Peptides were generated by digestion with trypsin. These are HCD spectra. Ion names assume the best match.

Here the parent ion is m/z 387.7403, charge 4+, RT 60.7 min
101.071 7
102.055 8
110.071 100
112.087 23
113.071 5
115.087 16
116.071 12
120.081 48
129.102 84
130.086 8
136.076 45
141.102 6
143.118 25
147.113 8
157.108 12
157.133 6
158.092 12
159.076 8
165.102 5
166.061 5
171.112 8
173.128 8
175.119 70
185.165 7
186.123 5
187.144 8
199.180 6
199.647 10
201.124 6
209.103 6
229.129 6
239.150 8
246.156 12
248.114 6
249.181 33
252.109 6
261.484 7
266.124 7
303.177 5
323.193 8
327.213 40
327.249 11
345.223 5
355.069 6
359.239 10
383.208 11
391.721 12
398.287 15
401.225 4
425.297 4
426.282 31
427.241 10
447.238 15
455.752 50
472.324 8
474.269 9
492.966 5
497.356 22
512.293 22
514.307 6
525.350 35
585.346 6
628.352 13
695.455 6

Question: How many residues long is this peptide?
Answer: Peptide length = 14 residues.

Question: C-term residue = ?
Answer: R, arginine.

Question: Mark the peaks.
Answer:
175.12,y_1+
323.19,y_5++
391.72,y_6++
261.48,y_6+++
427.24,y_7++
455.75,y_8++
512.29,y_9++
492.97,y_13+++
171.11,b_2+
327.21,b_3+
426.28,b_4+
525.35,b_5+
695.46,b_7+
157.11,y_1-H2O+
158.09,y_1-NH3+
401.23,y_3-NH3+
514.31,y_4-NH3+
628.35,y_5-NH3+
383.21,y_6-NH3++
447.24,y_8-NH3++
143.12,a_2+
398.29,a_4+
497.36,a_5+
173.13,LS-CO internal
201.12,LS internal
209.10,AH internal
252.11,HN internal
266.12,GAH internal
110.07,imm H
112.09,imm R-NH3

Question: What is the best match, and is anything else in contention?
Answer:
#1 AVRVVLGAHNLSRR (0.99)

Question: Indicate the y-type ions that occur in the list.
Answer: y1, y5, y6, y7, y8, y9 and y13.

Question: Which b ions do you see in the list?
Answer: b2, b3, b4, b5 and b7.

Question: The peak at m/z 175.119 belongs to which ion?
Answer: You are looking at y_1+ at m/z 175.119, which corresponds to the last residue (R), charge 1+.

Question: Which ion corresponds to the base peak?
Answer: mz=110.071; ion=imm H; description=the immonium ion of histidine